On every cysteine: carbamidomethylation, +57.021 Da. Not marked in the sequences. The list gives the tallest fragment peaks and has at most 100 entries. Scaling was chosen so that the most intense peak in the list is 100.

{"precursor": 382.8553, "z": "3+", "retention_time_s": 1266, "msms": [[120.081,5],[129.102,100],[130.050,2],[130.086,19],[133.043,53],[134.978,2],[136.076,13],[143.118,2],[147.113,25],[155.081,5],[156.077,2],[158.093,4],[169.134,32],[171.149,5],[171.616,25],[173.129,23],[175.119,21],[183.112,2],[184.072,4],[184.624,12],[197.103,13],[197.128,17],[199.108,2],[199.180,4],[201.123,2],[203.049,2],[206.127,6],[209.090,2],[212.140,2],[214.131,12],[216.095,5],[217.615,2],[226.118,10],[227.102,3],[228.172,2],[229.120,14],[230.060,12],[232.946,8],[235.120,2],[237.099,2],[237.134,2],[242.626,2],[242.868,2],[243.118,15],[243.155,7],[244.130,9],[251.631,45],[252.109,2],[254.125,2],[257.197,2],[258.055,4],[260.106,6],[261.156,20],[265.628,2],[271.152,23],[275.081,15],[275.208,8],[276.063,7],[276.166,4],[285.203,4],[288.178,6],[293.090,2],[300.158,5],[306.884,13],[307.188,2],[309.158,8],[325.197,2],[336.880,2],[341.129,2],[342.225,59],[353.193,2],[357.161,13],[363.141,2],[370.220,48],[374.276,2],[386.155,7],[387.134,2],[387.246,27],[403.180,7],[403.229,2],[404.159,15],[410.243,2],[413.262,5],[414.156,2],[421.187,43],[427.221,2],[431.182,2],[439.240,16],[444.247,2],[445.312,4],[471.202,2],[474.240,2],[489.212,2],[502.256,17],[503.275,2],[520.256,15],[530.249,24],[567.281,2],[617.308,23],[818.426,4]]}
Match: GRGVCPVCNK, 0.99
PTMs: only the fixed ones
Elemental formula: C45H79N17O14S2
Precursor mass error: +0.6 ppm
Intensity explained: 52%
Backbone bonds with an ion: 8 of 9
Protein match: Uncharacterized protein (TDE_0793, Q73PK6)
Residues: 17-26
Taxon: Treponema denticola
Observed mass: 1145.544 Da
Identified fragments:
147.113	y1
261.156	y2
421.187	y3
520.256	y4
617.308	y5
309.158	y5++
214.131	b2
271.152	b3
370.220	b4
530.249	b5
265.628	b5++
129.102	y1-H2O
130.086	y1-NH3
244.130	y2-NH3
404.159	y3-NH3
197.103	b2-NH3
254.125	b3-NH3
353.193	b4-NH3
243.155	a3
342.225	a4
502.256	a5
357.161	int(VCP)
471.202	int(PVCN)
133.043	C(cam) immonium

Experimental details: Source species: Treponema denticola ATCC 35405. Recorded for this sample: strain: ATCC 35405. The protease used was trypsin. Instrument: Q Exactive.